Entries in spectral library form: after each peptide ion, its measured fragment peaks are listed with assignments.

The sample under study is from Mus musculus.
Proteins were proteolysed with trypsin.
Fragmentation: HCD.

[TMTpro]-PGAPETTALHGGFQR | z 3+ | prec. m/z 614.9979
120.08;5% immonium F
155.08;2%
158.09;3% y1-NH3
167.08;3%
175.12;14% y1
185.09;6%
195.09;5% internal-HG
199.11;7% internal-PE-CO
223.16;2% internal-LH-CO
226.12;2% internal-GAP
227.10;20% internal-PE
230.17;4%
251.15;4% internal-LH
256.13;2%
265.67;2%
286.15;2% y2-NH3
300.16;2%
303.18;2% y2
305.21;5% whole tag
310.14;11% internal-PET-H2O
314.19;5%
328.15;6% internal-PET
342.17;2%
351.18;44% y6^2+
367.16;3%
378.71;2%
390.20;2%
393.18;6%
407.72;7% y7^2+
411.19;2%
420.23;4%
429.24;4%
443.24;5% y8^2+
448.74;4%
459.29;15% b2
461.75;27%
468.28;7%
470.76;18%
482.22;2%
493.76;4% y9^2+
502.33;12% a3
506.28;12%
507.27;10% y4
529.32;2%
530.33;100% b3
544.29;3% y10^2+
544.79;4% y10^2+ isotope
547.26;2% y5-NH3
548.37;2%
551.32;2%
564.29;76% y5
587.35;2%
594.33;2%
594.66;3%
600.66;2%
602.99;2%
603.33;4%
608.99;7% precursor-H2O^3+
609.33;10% precursor-H2O^3+ isotope
626.36;2%
640.36;4% b10^2+
640.85;6% b10^2+ isotope
648.83;2%
657.33;8% y12^2+
657.83;8% y12^2+ isotope
668.86;2% b11^2+
669.36;3% b11^2+ isotope
684.32;4% y6-NH3
697.87;2%
701.35;82% y6
728.43;2% a5
756.42;26% b5
769.89;4%
770.39;5%
770.90;2% b13^2+
814.43;32% y7
834.94;2% b14^2+
835.44;3% b14^2+ isotope
839.46;6% b6-H2O
841.42;4%
841.93;9%
843.93;5%
844.44;7%
857.47;7% b6
885.47;23% y8
914.49;2%
940.51;5% b7-H2O
958.52;7% b7
985.53;2%
986.52;15% y9
1001.56;2% a8
1011.55;4% b8-H2O
1029.55;20% b8
1087.56;11% y10
1142.64;20% b9
1216.61;4% y11
1313.66;17% y12
1314.66;19% y12 isotope
1441.73;2% y14
1442.72;2% y14 isotope
ID confidence: very high